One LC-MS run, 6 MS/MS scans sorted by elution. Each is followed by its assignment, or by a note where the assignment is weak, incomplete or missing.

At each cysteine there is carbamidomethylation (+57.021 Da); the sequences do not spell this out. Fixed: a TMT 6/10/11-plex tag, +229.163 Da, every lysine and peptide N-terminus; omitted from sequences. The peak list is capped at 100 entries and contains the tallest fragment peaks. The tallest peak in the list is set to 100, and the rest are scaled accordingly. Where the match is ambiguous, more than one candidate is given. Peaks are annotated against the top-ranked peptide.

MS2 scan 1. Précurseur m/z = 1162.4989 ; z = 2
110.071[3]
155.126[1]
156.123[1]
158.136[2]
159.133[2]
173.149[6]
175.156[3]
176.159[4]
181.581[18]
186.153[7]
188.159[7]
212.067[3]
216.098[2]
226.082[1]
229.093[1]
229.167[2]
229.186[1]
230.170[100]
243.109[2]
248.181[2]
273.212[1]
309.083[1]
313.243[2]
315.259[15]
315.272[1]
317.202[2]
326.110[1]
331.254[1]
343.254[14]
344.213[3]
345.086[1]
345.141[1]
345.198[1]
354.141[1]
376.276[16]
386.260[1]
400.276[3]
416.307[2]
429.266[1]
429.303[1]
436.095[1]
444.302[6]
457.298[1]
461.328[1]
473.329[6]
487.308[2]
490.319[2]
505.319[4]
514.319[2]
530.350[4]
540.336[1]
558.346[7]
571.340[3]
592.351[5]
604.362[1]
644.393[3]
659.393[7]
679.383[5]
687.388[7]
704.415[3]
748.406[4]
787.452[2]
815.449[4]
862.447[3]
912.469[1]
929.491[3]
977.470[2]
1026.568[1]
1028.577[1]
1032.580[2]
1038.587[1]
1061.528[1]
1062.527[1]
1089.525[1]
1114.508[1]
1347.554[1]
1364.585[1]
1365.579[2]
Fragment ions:
y1 +K 376.276
y2 +E 505.319
y3 +S 592.351
y4 +S 679.383
b1 +L 343.254
b2 +T 444.302
b3 +N 558.346
b4 +E 687.388
b5 +Q 815.449
b6 +N 929.491
b7 +C 1089.525
b9 +CD 1364.585
y2-18 487.308
y5-98 748.406
y6-98 862.447
y7-98 977.470
b3-18 540.336
b6-17 912.469
b9-17 1347.554
a1 315.259
a2 416.307
a3 530.350
a4 659.393
a5 787.452
a7 1061.528
internal TNE 345.141
internal CCD 436.095
cleaved tag 230.170
a7 iso1 1062.527
b9 iso1 1365.579
Likeliest peptide: LTNEQNCCDNS(+79.97)SSEK
How sure: secure
Modified residues: phosphorylation on S11; Calculated monoisotopic mass: 2322.9863 Da; Share of listed intensity explained: 65%; Bond coverage: 12 of 14; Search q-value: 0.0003; Observed mass: 2322.983 Da

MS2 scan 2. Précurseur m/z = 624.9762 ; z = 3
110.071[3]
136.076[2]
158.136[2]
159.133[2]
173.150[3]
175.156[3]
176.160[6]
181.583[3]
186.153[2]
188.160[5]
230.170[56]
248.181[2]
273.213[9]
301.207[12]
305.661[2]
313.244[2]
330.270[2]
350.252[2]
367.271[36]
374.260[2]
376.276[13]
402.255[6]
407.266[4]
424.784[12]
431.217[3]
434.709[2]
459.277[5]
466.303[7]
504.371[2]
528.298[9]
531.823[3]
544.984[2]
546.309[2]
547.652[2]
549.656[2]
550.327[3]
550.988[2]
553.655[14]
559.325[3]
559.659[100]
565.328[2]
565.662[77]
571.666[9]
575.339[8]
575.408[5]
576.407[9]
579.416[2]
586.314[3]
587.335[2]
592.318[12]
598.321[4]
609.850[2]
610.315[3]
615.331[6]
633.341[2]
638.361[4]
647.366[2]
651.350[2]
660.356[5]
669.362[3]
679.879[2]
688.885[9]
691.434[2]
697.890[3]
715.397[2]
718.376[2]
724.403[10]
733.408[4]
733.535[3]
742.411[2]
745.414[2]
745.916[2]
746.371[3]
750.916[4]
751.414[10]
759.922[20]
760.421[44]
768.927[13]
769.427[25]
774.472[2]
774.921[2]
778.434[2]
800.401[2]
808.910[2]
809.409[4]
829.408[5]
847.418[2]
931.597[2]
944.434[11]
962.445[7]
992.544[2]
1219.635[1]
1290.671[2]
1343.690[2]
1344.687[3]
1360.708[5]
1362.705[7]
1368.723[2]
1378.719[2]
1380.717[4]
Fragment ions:
y1 +K 376.276
y2 +K 733.535
y2^2+ 367.271
y3^2+ +D 424.784
b1 +A 301.207
b2 +T 402.255
b3 +G 459.277
b4 +S 546.309
y4-98 931.597
y4-98^2+ 466.303
y5-98^2+ 531.823
b4-18 528.298
b5-98 615.331
b6-98 746.371
a1 273.213
a2 374.260
precursor-98^3+ 592.318
cleaved tag 230.170
Likeliest peptide: ATGSS(+79.97)MT(+79.97)DKK
How sure: uncertain
Competing matches: ATGS(+79.97)SMT(+79.97)DKK (uncertain)
Observed mass: 1871.907 Da

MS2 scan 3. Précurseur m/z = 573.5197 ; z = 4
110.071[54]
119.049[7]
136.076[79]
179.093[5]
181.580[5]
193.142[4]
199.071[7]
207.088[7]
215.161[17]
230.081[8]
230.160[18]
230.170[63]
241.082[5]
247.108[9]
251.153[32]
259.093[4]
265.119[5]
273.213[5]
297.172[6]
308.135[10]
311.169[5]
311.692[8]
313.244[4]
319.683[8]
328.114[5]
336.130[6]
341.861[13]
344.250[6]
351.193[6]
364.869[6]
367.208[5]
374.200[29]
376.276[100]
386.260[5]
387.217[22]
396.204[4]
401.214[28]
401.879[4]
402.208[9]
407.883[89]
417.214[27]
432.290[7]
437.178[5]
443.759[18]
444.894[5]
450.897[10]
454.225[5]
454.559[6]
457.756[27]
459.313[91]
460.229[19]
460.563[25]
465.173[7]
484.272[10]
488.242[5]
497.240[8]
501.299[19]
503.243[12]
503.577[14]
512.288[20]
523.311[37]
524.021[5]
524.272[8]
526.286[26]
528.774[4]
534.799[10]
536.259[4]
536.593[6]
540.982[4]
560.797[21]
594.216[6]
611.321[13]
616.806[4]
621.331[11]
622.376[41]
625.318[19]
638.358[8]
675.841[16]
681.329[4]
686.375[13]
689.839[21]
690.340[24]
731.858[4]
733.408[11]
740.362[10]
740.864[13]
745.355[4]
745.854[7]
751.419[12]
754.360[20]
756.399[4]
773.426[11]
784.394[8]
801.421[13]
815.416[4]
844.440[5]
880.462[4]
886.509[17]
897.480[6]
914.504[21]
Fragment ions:
y1 +K 376.276
y2 +M(+15.99) 523.311
y3 +Y 686.375
y4 +E 815.416
b2 +RD 501.299
b2^2+ 251.153
b3 +H 638.358
b3^2+ 319.683
b4 +Y 801.421
b4^2+ 401.214
b5 +I 914.504
b5^2+ 457.756
b6^2+ +H 526.286
b6^3+ 351.193
y2-64 459.313
y3-64 622.376
y4-64 751.419
y5-64 880.462
b2-17 484.272
b3-17 621.331
b3-17^2+ 311.169
b4-17 784.394
b5-17 897.480
b7-98^2+ 560.797
b8-98^2+ 625.318
b9-98^2+ 689.839
b10-98^2+ 754.360
a4 773.426
a5 886.509
immonium H 110.071
immonium Y 136.076
cleaved tag 230.170
b9-98^2+ iso1 690.340
Likeliest peptide: RDHYIHS(+79.97)EEEYM(+15.99)K
How sure: secure
Modified residues: phosphorylation on S7 and oxidation on M12; Calculated monoisotopic mass: 2290.0495 Da; Share of listed intensity explained: 56%; Bond coverage: 9 of 12; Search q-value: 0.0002; Observed mass: 2290.050 Da

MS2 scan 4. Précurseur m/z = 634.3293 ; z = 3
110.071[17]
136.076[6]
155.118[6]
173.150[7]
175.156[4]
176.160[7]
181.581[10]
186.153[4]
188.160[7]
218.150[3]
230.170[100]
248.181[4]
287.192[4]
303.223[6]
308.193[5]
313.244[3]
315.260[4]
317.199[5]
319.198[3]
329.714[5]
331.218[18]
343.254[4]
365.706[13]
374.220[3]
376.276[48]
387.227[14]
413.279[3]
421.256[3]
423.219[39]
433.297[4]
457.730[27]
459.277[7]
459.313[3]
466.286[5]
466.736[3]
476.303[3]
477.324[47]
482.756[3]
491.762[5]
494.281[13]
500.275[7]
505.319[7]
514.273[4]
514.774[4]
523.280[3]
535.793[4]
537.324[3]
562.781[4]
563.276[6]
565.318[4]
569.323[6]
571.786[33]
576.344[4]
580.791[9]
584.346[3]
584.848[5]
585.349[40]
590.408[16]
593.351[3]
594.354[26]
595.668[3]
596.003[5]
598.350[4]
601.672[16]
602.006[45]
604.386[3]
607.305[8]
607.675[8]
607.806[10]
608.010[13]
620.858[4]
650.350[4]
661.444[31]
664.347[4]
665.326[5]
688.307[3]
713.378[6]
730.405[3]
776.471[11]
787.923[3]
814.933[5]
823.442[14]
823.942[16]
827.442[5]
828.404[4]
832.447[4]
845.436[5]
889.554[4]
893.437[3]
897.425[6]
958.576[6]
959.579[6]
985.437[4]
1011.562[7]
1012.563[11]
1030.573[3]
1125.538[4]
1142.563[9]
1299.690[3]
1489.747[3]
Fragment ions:
y1 +K 376.276
y2 +T 477.324
y3 +L 590.408
y4 +A 661.444
y5 +D 776.471
y6 +L 889.554
b1 +T 331.218
b2 +Q 459.277
b3^2+ +R 308.193
b4 +D 730.405
b4^2+ 365.706
b5 +D 845.436
b5^2+ 423.219
y2-18 459.313
y3-17^2+ 287.192
y7-98 958.576
b3-17 598.350
b4-17 713.378
b5-17 828.404
b6-98^2+ 457.730
b7-98^2+ 514.273
b8-98 1142.563
b8-98^2+ 571.786
b9-98^2+ 607.305
a1 303.223
precursor-98^3+ 601.672
cleaved tag 230.170
b7-98^2+ iso1 514.774
b9-98^2+ iso1 607.806
y7-98 iso1 959.579
Likeliest peptide: TQRDDS(+79.97)LDALTK
How sure: secure
Modified residues: phosphorylation on S6; Calculated monoisotopic mass: 1899.9709 Da; Share of listed intensity explained: 51%; Bond coverage: 11 of 11; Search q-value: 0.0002; Observed mass: 1899.966 Da

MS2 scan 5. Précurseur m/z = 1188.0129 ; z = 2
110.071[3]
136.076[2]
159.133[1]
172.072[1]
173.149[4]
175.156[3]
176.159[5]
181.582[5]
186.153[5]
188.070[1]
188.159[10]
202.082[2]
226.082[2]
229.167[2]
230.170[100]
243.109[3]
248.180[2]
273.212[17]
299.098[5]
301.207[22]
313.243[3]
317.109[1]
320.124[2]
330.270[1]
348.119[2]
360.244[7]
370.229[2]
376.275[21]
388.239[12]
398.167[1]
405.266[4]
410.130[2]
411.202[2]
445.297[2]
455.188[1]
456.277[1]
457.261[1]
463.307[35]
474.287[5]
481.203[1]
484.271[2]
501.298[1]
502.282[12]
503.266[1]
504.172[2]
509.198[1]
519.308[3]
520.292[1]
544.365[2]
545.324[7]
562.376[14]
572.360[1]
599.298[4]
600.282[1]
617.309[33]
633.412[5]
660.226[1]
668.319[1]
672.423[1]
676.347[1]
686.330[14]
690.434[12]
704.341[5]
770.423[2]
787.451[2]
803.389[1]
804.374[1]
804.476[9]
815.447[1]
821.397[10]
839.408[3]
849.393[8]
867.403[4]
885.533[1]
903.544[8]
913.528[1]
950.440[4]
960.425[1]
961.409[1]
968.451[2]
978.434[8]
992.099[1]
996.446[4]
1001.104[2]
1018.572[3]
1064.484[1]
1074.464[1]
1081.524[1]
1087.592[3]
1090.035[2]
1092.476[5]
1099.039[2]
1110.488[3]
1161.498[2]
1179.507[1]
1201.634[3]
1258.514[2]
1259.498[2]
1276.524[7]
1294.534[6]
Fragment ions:
y1 +K 376.275
y2 +S 463.307
y3 +V 562.376
y4 +A 633.412
y5 +G 690.434
y6 +N 804.476
y7 +V 903.544
y8 +D 1018.572
b1 +A 301.207
b2 +S 388.239
b3 +N 502.282
b4 +D 617.309
y2-18 445.297
y3-18 544.365
y5-18 672.423
y6-17 787.451
y7-18 885.533
y9-98 1087.592
y10-98 1201.634
b2-18 370.229
b3-18 484.271
b4-18 599.298
b4-17 600.282
b5-98 686.330
b6-98 849.393
b7-98 978.434
b8-98 1092.476
a1 273.212
a2 360.244
a3 474.287
precursor-17^2+ 1179.507
internal NG 172.072
internal SN 202.082
internal NGA 243.109
internal SND-18 299.098
internal SND 317.109
immonium Y 136.076
cleaved tag 230.170
Likeliest peptide: ASNDS(+79.97)YENS(+79.97)DVNGAVSK
How sure: secure
Modified residues: phosphorylation on S5 and phosphorylation on S9; Calculated monoisotopic mass: 2374.0133 Da; Share of listed intensity explained: 70%; Bond coverage: 12 of 16; Observed mass: 2374.011 Da

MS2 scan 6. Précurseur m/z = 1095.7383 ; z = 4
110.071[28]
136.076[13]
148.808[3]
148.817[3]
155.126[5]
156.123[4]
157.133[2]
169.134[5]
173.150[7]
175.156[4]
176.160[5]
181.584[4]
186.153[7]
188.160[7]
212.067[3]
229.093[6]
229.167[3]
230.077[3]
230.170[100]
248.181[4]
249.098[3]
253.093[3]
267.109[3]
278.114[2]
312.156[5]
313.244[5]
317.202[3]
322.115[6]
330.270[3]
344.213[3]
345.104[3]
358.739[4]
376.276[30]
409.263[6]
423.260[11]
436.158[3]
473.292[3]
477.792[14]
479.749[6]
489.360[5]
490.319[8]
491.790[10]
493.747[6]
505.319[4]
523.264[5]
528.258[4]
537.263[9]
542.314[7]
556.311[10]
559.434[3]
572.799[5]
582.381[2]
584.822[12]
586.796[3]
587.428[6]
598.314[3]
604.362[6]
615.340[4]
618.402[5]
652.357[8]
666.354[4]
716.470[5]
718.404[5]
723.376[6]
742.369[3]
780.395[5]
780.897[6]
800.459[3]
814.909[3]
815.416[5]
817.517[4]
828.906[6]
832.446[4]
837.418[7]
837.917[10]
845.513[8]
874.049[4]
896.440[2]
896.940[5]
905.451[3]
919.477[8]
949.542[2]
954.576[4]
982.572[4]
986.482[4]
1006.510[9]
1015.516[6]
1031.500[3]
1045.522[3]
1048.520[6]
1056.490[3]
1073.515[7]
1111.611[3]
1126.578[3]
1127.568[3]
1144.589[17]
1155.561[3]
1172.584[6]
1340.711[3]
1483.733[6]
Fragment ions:
y1 +K 376.276
y2 +N 490.319
y3 +N 604.362
y4 +N 718.404
y5 +N 832.446
y6 +S 919.477
y7 +E 1048.520
b1 +K 587.428
b2 +E 716.470
b2^2+ 358.739
b3 +E 845.513
b3^2+ 423.260
b4 +H 982.572
b4^2+ 491.790
b5 +E 1111.611
b5^2+ 556.311
b6^2+ +G 584.822
b7^2+ +Y 666.354
b8^2+ +N 723.376
b9^2+ +N 780.395
b10^2+ +N 837.418
y2-17 473.292
y5-17 815.416
y7-17 1031.500
y8-17 1144.589
y8-17^2+ 572.799
b10-17^2+ 828.906
a1 559.434
a3 817.517
a4 954.576
internal DND 345.104
immonium H 110.071
immonium Y 136.076
cleaved tag 230.170
b9^2+ iso1 780.897
b10^2+ iso1 837.917
Likeliest peptide: KEEHEGYNNNY(+79.97)IDNDYNDHSDNIESNNNNK
How sure: uncertain
Competing matches: KEEHEGYNNNYIDNDY(+79.97)NDHSDNIESNNNNK (outside chance); KEEHEGYNNNYIDNDYNDHS(+79.97)DNIESNNNNK (outside chance)
Observed mass: 4378.924 Da

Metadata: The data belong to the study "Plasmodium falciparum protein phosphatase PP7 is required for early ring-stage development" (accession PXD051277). The sample was obtained from Plasmodium falciparum 3D7. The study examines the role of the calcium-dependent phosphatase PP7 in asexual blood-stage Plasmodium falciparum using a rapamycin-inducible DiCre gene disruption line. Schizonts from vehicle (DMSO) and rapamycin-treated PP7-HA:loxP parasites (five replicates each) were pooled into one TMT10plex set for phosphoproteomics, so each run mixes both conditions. Recorded for this sample: strain: 3D7 DiCre PP7-HA:loxP; material: schizonts (saponin-lysed parasite pellet); medium: RPMI 1640 with Albumax II in human erythrocytes; extract: SMOAC phosphopeptide enrichment, basic reversed-phase fractionation; tmt channels: vehicle (DMSO) vs rapamycin-induced PP7 disruption, 5 each; fraction: fraction 4. Digested with trypsin. The fragmentation method was HCD, and the measurements were made on Orbitrap Eclipse.